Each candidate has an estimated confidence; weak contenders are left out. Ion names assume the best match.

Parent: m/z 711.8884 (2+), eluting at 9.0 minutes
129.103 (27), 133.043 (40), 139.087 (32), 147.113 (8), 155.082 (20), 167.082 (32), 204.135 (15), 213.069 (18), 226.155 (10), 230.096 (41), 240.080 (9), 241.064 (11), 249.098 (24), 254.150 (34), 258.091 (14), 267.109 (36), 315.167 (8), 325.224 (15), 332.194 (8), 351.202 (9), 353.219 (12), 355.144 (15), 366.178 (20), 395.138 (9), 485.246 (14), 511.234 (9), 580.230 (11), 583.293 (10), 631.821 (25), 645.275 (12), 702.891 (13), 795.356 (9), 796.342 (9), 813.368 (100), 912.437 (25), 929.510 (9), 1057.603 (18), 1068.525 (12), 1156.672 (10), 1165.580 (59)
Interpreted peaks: 147.11: y(1), 204.14: y(2), 332.19: y(3), 351.20: y(6)++, 929.51: y(8), 1057.60: y(9), 1156.67: y(10), 267.11: b(2), 366.18: b(3), 129.10: y(1)-H2O, 315.17: y(3)-NH3, 249.10: b(2)-H2O, 702.89: prec-H2O++
Sequence: EHVKEVQQLQGK, almost certain, 99%
Modified residues: none | Elemental formula: C61H103N19O20 | Calculated mass: 1421.7627 Da | Precursor error: -0.3 ppm | Bond coverage: 7 of 11 | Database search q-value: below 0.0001 | Source protein: Ribosome-binding protein 1 (RRBP1, Q9P2E9) | Protein's organism: Homo sapiens | Measured neutral mass: 1421.762 Da
Another precursor seems to contribute: C[Carbamidomethyl]PPGVVPAC[Carbamidomethyl]HNSK, charge 2, m/z 711.84; its peaks: 258.09: b(2), 355.14: b(3), 485.25: y(4), 511.23: b(5), 645.28: y(5), 813.37: y(7), 912.44: y(8), 1068.53: y(10), 1165.58: y(11)

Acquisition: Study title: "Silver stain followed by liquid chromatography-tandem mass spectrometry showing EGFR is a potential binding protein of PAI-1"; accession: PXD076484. Origin (species): Homo sapiens. The peptides result from digestion with trypsin. The spectra come from Q Exactive Plus, and fragmentation was by HCD.